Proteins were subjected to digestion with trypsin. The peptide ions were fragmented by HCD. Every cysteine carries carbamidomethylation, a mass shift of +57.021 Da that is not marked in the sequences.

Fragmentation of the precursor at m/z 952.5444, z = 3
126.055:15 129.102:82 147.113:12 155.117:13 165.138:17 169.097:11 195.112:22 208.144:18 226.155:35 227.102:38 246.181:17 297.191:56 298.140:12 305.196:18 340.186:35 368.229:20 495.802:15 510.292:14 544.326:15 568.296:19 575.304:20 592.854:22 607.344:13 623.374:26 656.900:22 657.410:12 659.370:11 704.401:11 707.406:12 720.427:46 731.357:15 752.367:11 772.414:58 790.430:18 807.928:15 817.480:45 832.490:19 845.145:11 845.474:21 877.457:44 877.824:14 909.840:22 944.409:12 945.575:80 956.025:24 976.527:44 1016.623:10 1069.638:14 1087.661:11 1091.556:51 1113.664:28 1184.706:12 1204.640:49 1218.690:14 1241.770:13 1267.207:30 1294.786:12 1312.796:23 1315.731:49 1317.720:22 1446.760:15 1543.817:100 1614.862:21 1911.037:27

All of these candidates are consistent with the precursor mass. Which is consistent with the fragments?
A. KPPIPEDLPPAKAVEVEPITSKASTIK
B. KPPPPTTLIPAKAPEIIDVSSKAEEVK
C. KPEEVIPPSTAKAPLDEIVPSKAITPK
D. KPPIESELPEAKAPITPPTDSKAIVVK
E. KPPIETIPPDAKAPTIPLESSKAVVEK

KPPPPTTLIPAKAPEIIDVSSKAEEVK, labeled B. The b and y ion matches total 4 for A, 27 for B, 4 for C, 5 for D and 5 for E.

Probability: 99%
Ions assigned:
y14: 1543.817
y1-H2O: 129.102
b9: 945.575
y14(2+): 772.414
internal-PAK: 297.191
y10: 1091.556
y25(2+): 1315.731
y11: 1204.640
b16-H2O(2+): 817.480
y8: 877.457
y9: 976.527
internal-PE: 227.102
b2: 226.155
internal-PEI: 340.186
y24(2+): 1267.207
b11: 1113.664
y18: 1911.037
internal-PPTTLI: 623.374
y18(2+): 956.025
b13: 1312.796
y26(3+): 909.840
y12: 1317.720
b13(2+): 656.900
internal-PP: 195.112
y24(3+) isotope: 845.474
y15: 1614.862
internal-PAKA: 368.229
y5: 575.304
b8: 832.490
internal-PEIID: 568.296
b3-H2O: 305.196
b2-H2O: 208.144
y7: 790.430
y2: 246.181
y13: 1446.760
y15(2+): 807.928
y23(2+): 1218.690
internal-PPTTL: 510.292
internal-PPPTTL: 607.344
b12: 1241.770
y1: 147.113
internal-APE: 298.140
b13-H2O: 1294.786
y24(3+): 845.145
internal-PA: 169.097
y12(2+): 659.370